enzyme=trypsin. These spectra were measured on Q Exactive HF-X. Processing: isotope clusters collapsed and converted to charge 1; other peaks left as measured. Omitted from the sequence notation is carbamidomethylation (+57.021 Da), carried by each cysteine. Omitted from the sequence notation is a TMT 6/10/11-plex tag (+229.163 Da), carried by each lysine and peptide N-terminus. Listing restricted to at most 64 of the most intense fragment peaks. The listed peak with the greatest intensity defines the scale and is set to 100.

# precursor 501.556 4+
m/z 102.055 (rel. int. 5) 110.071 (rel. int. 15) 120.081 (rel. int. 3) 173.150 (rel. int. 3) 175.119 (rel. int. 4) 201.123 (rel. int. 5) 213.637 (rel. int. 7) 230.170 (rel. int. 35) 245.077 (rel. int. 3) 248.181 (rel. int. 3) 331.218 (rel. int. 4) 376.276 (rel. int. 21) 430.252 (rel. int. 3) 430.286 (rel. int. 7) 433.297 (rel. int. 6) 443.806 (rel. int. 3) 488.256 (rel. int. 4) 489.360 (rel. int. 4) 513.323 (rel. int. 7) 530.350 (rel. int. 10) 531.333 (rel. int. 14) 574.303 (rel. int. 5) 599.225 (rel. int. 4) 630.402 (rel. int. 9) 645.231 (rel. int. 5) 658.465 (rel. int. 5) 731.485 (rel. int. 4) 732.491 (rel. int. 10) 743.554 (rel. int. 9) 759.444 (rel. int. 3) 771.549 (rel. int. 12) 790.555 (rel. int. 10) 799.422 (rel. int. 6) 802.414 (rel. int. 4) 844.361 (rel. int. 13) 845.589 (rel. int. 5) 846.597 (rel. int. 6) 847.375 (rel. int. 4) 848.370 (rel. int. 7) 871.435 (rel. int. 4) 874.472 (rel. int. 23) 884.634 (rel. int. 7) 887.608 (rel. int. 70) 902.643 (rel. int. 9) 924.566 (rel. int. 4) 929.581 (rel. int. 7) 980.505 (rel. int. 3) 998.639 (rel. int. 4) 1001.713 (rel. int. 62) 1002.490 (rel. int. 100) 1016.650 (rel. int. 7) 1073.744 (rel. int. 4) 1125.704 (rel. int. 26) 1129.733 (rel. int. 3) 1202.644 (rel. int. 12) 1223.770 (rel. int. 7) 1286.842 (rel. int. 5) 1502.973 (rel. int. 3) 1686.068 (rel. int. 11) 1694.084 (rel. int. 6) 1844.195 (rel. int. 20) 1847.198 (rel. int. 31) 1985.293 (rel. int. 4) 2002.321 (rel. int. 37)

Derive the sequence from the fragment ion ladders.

The precursor's neutral mass is 2002.195 Da, given m/z 501.556 and charge 4+.

The y-ion series, read from the C-terminus, with a start of 19.018 (water plus a proton):
y1 376.276: +357.258 = K(+229.16)
y3 790.555: +414.279 = a gap (could be G + K(+229.16), in either order)
y4 887.608: +97.053 = P
y5 1016.650: +129.042 = E
y6 1129.733: +113.083 = L/I
Subtracting the last y ion from MH+: 873.47 = a gap, left open

Here is the b series, read from the N-terminus and starting from a proton (1.007):
b1 331.218: +330.211 = T with the terminal +229.16
b2 430.286: +99.068 = V
b3 531.333: +101.047 = T
b4 630.402: +99.069 = V
b5 759.444: +129.042 = E
b6 874.472: +115.028 = D

These singly charged ions give only part of the sequence: TVTVEDLEP<414.279>K. Read L as L or I.

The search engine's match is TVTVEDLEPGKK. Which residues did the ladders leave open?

The gap of 414.279 is GK[TMT6plex], calculated 414.279.
The whole peptide comes to 2002.192 Da, against 2002.195 measured.

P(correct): 0.99
Fragment ions: 376.276: y1 +K | 790.555: y3 +GK | 887.608: y4 +P | 1016.650: y5 +E | 1129.733: y6 +L | 331.218: b1 +T | 430.286: b2 +V | 531.333: b3 +T | 630.402: b4 +V | 759.444: b5 +E | 874.472: b6 +D | 998.639: y5-H2O | 513.323: b3-H2O | 102.055: imm. E | 230.170: intact tag